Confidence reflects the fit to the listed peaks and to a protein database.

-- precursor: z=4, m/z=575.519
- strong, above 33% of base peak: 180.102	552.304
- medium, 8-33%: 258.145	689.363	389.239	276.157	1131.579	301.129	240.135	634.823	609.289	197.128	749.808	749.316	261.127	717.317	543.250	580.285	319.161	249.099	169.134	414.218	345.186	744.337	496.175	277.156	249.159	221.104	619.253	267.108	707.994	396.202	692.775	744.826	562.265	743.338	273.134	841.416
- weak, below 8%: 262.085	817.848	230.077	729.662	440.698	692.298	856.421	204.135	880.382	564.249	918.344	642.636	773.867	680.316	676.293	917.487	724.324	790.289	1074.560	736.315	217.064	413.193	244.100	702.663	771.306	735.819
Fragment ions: y2 +EK (276.157), y3 +L (389.239), y4 +Y (552.304), y5 +H (689.363), y5++ (345.186), y9 (1074.560), y10 +G (1131.579), y11++ +H (634.823), y17+++ (680.316), b2 +IM[Oxidation] (261.127), b12++ (692.298), b13++ +N (749.316), y2-H2O (258.145), b2-CH4SO (197.128), int. HFQ (413.193)
Ranking:
* IM[Oxidation]NDEHFQHGGTNIHYLEK, 99%
Theoretical neutral mass: 2298.0488 Da
Cleavages seen: 10 of 18
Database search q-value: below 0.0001
Protein: Biotin carboxylase (accC, A0A2T9Q3M6)
Species: Salmonella enterica
Measured neutral mass: 2298.047 Da
Order not shown by the fragments: I1-M2, N3-Q8, G11-T12, E18-K19

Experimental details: Organism(s): Salmonella enterica subsp. enterica serovar Cerro. Streptavidin bead pull-down with biotinylated DNA probes, SDS-PAGE, in-gel trypsin digestion, Strata X desalting, nano-LC C18 (44 min gradient), Q Exactive HCD MS/MS, Mascot search. Sample details: strain: Cerro 87; material: cell lysate pull-down; medium: LB; treatment: PT-modified DNA probe B12 pull-down. Enzyme: trypsin. Spectra were acquired on Q Exactive.